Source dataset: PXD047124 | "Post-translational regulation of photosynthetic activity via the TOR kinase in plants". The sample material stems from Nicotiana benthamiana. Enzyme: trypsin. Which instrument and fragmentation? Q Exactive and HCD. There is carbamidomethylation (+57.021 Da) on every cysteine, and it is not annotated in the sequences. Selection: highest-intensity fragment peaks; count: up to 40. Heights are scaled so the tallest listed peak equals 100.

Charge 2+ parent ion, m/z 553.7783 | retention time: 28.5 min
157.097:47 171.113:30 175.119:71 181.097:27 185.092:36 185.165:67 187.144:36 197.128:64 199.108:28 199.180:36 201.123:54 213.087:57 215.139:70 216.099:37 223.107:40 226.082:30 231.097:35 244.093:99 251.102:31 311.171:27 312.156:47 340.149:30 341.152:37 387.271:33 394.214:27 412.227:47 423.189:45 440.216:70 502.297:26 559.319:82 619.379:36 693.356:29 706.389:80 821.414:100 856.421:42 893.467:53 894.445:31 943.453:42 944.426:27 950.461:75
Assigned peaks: 157.097 = b2 | 175.119 = y1 | 387.271 = y3 | 502.297 = y4 | 559.319 = y5 | 706.389 = y6 | 821.414 = y7 | 950.461 = y8
Suggested sequence: GVEDFGDVIR
Confidence: secure, 99%
Modified residues: none
Elemental formula: C48H75N13O17
Measured neutral mass: 1105.542 Da